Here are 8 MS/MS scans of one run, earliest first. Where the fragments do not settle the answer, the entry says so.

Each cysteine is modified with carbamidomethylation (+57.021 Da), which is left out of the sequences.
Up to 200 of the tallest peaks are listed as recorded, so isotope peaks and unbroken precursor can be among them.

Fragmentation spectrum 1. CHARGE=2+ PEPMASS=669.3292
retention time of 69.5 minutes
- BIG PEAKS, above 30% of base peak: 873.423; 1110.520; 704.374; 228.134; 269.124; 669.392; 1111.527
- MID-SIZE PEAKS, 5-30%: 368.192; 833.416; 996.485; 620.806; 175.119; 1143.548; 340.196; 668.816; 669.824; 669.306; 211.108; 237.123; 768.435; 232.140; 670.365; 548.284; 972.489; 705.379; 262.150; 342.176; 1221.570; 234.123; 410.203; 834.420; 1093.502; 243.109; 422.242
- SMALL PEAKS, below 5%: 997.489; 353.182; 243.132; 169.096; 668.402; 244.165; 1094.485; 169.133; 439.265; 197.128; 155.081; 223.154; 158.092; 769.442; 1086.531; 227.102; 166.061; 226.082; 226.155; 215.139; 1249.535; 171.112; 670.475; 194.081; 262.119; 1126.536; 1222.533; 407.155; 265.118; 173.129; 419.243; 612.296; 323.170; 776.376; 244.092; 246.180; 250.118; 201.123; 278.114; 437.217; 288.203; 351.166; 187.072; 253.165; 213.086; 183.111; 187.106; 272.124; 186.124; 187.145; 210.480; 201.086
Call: not identified
Observed mass: 1336.644 Da

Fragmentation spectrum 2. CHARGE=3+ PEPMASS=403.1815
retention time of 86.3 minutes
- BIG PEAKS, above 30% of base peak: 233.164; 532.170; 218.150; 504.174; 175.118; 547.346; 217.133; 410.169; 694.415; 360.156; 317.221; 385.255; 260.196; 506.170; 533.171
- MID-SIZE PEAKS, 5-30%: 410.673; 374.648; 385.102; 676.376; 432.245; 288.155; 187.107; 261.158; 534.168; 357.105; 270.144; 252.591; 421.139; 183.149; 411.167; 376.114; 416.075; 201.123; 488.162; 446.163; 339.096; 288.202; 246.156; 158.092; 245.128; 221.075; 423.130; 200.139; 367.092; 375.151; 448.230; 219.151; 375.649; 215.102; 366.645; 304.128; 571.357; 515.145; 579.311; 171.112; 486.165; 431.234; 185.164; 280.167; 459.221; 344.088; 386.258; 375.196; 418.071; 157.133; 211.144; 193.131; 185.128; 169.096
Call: no confident match
Observed mass: 1206.523 Da

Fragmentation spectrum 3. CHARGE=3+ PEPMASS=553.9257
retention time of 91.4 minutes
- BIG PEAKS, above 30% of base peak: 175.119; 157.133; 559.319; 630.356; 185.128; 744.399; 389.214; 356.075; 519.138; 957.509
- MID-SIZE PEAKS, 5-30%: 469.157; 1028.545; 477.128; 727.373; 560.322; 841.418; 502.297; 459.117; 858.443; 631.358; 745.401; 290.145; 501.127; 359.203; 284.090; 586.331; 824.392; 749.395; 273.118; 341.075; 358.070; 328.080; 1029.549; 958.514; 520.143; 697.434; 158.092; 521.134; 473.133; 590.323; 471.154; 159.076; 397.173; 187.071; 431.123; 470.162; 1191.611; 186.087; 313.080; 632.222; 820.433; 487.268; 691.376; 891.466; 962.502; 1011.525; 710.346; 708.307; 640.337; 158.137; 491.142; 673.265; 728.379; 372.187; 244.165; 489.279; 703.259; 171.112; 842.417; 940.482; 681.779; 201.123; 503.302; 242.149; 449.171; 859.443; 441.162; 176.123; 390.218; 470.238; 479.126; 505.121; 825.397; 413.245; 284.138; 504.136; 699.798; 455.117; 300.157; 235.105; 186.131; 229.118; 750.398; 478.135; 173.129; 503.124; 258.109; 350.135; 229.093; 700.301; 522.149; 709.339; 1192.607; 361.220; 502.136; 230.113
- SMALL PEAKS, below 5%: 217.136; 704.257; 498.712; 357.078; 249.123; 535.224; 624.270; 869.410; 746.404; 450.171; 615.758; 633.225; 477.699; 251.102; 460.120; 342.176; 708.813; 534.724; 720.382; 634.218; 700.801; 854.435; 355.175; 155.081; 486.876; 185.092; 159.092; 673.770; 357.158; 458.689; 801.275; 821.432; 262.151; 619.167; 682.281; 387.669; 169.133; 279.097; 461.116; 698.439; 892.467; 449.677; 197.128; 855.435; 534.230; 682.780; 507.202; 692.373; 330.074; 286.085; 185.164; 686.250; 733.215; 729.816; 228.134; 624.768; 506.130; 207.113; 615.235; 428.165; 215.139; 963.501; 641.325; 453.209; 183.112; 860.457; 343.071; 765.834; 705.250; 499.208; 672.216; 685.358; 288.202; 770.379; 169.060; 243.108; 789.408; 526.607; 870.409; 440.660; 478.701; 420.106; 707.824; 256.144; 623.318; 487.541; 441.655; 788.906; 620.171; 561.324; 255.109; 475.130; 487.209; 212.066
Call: no confident match
Observed mass: 1658.755 Da

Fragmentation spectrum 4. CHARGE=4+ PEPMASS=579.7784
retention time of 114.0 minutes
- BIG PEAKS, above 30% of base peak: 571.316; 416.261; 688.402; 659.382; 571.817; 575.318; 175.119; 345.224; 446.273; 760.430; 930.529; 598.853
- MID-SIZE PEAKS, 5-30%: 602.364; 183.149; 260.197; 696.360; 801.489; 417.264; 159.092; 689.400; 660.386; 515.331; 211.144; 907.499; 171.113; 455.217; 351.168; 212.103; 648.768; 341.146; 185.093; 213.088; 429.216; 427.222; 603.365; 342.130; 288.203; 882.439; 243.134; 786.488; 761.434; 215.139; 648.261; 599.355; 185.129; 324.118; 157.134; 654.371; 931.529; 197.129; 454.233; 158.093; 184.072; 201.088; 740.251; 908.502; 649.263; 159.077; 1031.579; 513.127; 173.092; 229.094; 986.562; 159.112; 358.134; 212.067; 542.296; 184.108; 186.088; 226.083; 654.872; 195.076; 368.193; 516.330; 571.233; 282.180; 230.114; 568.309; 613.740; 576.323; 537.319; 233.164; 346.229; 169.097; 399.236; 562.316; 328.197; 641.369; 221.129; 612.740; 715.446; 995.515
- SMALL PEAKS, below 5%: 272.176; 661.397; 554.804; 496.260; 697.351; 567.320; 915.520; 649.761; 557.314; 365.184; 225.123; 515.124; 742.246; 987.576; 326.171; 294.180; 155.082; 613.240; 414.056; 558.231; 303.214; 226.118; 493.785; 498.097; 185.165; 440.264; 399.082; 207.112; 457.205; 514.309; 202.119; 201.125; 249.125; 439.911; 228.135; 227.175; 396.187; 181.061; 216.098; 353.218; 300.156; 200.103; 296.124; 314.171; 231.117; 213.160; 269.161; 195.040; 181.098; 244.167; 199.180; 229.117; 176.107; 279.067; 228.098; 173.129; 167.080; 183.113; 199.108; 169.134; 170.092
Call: no confident match
Observed mass: 2315.084 Da
Part of the spectrum fits: QTEILEWLK, charge 2, m/z 580.32; its peaks: 230.114 b(2), 260.197 y(2), 446.273 y(3), 575.318 y(4), 688.402 y(5), 801.489 y(6), 930.529 y(7), 1031.579 y(8)

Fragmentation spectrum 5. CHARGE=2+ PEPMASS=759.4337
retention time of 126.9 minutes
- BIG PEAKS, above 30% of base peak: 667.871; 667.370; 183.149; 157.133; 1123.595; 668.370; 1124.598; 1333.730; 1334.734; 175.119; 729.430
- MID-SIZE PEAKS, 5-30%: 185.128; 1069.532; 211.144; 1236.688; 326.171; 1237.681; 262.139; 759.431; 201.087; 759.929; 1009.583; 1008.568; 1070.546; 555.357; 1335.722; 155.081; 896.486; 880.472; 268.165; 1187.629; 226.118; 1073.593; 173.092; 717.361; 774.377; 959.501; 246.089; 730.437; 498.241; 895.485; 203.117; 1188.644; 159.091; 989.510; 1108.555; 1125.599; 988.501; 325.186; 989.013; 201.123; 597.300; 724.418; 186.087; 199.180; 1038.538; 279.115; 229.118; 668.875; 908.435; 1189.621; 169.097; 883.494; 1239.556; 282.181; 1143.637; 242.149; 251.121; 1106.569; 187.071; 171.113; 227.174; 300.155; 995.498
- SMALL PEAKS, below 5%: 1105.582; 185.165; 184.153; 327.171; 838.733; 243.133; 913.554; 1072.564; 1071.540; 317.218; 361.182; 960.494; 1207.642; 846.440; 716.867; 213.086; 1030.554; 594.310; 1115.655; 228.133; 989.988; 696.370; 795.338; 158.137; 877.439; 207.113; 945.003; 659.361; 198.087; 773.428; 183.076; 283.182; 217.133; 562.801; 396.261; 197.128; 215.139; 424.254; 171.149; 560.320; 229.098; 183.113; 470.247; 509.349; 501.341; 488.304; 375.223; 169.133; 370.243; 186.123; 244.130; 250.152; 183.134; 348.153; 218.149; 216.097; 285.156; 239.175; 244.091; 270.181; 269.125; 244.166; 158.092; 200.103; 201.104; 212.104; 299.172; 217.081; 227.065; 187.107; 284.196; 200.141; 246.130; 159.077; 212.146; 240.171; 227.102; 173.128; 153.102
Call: no peptide assigned
Observed mass: 1516.853 Da

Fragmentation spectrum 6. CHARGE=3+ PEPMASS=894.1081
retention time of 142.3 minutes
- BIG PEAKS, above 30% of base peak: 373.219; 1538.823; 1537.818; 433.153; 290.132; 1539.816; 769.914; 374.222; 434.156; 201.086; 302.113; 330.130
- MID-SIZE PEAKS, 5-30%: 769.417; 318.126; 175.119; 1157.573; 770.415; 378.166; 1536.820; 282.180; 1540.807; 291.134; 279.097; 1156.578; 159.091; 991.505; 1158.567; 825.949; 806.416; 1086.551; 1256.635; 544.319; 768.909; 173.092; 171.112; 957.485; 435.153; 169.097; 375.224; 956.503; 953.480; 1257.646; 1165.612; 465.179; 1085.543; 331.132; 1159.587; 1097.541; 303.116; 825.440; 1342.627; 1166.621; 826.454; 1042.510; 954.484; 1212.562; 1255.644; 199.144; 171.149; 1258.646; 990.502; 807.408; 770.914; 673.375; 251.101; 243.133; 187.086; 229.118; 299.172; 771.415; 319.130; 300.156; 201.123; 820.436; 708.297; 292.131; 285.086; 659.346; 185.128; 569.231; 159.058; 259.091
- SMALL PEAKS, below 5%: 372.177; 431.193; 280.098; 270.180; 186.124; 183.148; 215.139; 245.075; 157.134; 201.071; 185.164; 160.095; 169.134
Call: VVAMDLGQIDLAIEDGSFFDNAALR (prob. 90%)
Mods: none; Elemental formula: C118H186N30O39S; Bonds covered: 10 of 24; Taxon: Ruegeria pomeroyi; Observed mass: 2679.302 Da
Explained peaks: 171.149 a(2), 175.119 y(1), 199.144 b(2), 270.180 b(3), 544.319 y(5), 659.346 y(6), 806.416 y(7), 953.480 y(8), 954.484 y(8) isotope, 1042.510 b(10), 1097.541 y(10), 1212.562 y(11)

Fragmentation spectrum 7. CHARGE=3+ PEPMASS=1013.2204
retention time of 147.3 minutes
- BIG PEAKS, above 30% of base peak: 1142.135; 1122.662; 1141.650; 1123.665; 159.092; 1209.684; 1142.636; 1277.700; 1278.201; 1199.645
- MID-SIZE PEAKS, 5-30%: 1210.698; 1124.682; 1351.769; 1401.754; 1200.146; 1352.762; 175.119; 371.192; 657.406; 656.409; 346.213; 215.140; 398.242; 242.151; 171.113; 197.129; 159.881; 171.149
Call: no reliable match
Observed mass: 3036.639 Da

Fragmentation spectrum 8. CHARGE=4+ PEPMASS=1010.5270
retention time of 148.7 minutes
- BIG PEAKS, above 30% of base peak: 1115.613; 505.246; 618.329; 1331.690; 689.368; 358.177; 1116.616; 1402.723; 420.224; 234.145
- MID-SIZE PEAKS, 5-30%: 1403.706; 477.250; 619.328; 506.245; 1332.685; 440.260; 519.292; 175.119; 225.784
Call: ATVM(+15.99)VLAITFIACLATYARFYLMTWLGERVSADIR (prob. 20%); ATVMVLAITFIACLATYARFYLM(+15.99)TWLGERVSADIR (prob. 10%)
Observed mass: 4038.079 Da
Explained peaks (best match): 175.119 y(1), 1115.613 y(10), 1116.616 y(10) isotope, 1402.723 y(12)

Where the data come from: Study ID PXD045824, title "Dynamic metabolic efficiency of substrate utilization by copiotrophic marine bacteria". Species listed for the study: Alteromonas macleodii and Ruegeria pomeroyi DSS-3. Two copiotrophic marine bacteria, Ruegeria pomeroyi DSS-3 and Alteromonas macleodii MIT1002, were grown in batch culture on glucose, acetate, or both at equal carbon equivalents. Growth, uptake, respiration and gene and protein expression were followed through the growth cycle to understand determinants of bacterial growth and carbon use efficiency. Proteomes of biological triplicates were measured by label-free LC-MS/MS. Sample conditions: strain: DSS-3; material: cells; medium: acetate. The protease used was trypsin. Data were collected on Orbitrap Fusion.